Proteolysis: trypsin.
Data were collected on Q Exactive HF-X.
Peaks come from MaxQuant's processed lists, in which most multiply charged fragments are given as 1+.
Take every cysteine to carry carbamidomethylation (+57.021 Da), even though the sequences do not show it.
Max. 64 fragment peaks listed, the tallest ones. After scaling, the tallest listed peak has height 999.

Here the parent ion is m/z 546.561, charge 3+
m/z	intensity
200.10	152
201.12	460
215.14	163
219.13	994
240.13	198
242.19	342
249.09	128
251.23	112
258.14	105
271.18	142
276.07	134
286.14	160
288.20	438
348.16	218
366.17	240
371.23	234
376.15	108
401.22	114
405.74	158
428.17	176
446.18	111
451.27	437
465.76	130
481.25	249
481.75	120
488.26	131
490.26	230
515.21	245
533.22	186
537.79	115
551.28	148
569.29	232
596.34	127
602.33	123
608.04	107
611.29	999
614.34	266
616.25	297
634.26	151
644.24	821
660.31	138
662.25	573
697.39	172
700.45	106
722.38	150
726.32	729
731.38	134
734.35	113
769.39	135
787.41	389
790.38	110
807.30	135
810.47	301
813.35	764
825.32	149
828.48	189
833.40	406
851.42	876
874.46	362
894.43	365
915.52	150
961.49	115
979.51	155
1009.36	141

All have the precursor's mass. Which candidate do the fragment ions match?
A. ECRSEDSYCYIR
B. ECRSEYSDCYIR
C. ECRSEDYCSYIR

Which one? B, ECRSEYSDCYIR. Ion types: b and y; matched: 6 for A, 9 for B and 5 for C.

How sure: 99%
Fragment ions: 611.29 y4+; 644.24 b5-H2O+; 813.35 y6+; 726.32 y5+; 662.25 b5+; 288.20 y2+; 451.27 y3+; 515.21 b4-H2O+; 533.22 b4+; 428.17 b3-H2O+; 634.26 a5+; 825.32 b6+; 271.18 y2-NH3+; 1009.36 b8-H2O+; 807.30 b6-H2O+; 446.18 b3+